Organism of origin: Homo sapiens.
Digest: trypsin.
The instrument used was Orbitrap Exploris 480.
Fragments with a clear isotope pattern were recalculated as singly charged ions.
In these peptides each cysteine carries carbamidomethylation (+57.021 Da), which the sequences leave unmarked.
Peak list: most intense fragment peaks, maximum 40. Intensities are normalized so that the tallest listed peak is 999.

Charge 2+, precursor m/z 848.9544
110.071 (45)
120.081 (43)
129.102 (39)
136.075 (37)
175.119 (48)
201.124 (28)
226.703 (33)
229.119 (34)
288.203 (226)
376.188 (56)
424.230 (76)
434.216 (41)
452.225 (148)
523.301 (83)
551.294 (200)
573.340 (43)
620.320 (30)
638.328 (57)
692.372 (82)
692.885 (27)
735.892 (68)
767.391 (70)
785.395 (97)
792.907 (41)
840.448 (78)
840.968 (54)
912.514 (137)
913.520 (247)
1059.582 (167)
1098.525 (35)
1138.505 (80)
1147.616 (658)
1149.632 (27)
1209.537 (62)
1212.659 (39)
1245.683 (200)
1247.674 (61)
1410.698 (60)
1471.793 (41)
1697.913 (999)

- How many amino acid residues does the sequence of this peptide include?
  A total of 15 residues.

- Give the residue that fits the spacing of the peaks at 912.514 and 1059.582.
  Delta = 147.068; match: phenylalanine (F) (residue mass 147.068).

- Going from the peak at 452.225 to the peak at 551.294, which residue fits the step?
  They sit 99.069 apart, and that matches valine (V) (residue mass 99.068).

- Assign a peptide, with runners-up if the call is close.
  INSHVSFPLEGLDLR, probability 99%

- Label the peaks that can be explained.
  imm H = 110.071, imm F = 120.081, y1 = 175.119, y2 = 288.203, a4 = 424.230, b4-18 = 434.216, b4 = 452.225, a5 = 523.301, b5 = 551.294, y5 = 573.340, b6-18 = 620.320, b6 = 638.328, b7-18 = 767.391, b7 = 785.395, precursor-17^2 = 840.448, y8 = 912.514, y9 = 1059.582, y11 = 1245.683

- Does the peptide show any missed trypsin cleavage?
  Missed sites: 0.